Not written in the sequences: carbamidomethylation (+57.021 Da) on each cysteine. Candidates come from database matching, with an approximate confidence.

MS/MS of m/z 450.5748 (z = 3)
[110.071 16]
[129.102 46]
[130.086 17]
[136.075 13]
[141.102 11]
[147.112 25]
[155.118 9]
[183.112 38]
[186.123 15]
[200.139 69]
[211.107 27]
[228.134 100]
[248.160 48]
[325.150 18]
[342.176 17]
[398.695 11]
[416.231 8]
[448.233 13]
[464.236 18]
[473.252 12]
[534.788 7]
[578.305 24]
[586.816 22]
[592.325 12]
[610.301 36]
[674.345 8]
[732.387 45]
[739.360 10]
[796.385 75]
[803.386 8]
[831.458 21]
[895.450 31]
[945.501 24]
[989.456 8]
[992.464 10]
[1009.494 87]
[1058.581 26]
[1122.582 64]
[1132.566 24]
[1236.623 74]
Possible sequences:
- INLNVGM(ox)KSETK 99%
Modified residues: oxidation on M7
Molecular formula: C56H100N16O20S
Error: +0.4 ppm
Intensity explained: 80%
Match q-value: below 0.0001
From protein: Cullin-1 (SMACR_07196, A0A8S8ZRM1)
Taxon: Sordaria macrospora
Observed mass: 1348.703 Da
Residues whose order the peaks leave open: S9-E10
Ions assigned:
y1-H2O+: 129.102
y1-NH3+: 130.086
y1+: 147.112
a2+: 200.139
b2-NH3+: 211.107
b2+: 228.134
y2+: 248.160
int NLN: 342.176
y7++: 398.695
y8-CH4SO++: 416.231
y8++: 448.233
y4+: 464.236
y5+: 592.325
y11-NH3++: 610.301
y7-CH4SO+: 732.387
y6+: 739.360
y7+: 796.385
y8-CH4SO+: 831.458
y8+: 895.450
y9-CH4SO+: 945.501
y9-NH3+: 992.464
y9+: 1009.494
y10-CH4SO+: 1058.581
y10+: 1122.582
y11+: 1236.623

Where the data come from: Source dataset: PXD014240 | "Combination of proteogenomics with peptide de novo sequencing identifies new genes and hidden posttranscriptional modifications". This one is from Sordaria macrospora. Sample conditions: strain: R19027 (wild type); genotype: wild type; genome: PRJNA391581; material: mycelium; time: 7 days; medium: BMM liquid medium; method: trypsin digestion, pH 8. Cleaved with trypsin.